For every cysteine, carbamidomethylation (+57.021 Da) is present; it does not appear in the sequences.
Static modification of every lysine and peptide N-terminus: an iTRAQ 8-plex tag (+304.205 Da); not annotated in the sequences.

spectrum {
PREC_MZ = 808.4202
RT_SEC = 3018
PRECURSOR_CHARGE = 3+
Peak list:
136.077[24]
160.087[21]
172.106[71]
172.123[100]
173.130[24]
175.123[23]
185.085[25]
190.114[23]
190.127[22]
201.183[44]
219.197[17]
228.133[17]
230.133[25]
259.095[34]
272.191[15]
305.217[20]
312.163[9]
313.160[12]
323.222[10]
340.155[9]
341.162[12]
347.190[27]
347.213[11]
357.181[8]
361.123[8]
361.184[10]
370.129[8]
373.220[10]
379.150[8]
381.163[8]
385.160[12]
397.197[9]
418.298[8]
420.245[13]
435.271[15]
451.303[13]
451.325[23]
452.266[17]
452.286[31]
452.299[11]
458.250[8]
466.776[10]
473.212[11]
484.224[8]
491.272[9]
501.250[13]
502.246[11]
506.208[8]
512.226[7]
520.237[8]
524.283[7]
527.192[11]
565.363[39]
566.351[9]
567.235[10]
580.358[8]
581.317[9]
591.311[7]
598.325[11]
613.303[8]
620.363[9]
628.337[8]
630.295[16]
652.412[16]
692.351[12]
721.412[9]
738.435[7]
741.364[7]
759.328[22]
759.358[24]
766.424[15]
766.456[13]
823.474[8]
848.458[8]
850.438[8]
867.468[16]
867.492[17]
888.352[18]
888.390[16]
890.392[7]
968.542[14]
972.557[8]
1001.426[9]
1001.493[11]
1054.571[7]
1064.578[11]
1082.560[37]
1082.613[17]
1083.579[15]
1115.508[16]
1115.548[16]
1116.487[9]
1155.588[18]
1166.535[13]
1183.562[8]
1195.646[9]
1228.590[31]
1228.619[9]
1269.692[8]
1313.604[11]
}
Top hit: FISNTTNILNIEEEYYR (very high, 99%)
Molecular formula: C102[13C]7H167N26[15N]O35
Monoisotopic mass: 2422.2323 Da
Error: +2.7 ppm
Backbone bonds with an ion: 14 of 16
Source protein: Lethal giant larvae (Lgl)-like C-terminal domain-containing protein (Ahy_B10g100368, A0A444WWA9)
Protein's organism: Arachis hypogaea
Order taken from the database: N10-I11
Annotated peaks: b(2) 565.363, b(7) 1082.560, y(9) 1228.590, b(1) 452.286, imm. Y 136.077, y(1) 175.123, y(5) 759.328, whole tag 305.217, b(5) 867.492, b(3) 652.412, y(6) 888.390, y(8) 1115.508, y(4) 630.295, b(6) 968.542, y(3) 501.250, b(4) 766.456, b(7)-H2O 1064.578, b(8) 1195.646, y(3)-NH3 484.224

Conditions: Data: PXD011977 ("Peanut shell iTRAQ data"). The sample under study is from Arachis hypogaea. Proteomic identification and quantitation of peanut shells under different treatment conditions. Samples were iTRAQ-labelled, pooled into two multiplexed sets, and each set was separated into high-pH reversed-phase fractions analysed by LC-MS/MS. Conditions of this sample: run type: fraction series; material: shell; extract: high-pH reversed-phase peptide fraction; itraq channels: mixed treatment conditions. Protease used: trypsin. Measurements were performed with TripleTOF 5600 as the instrument.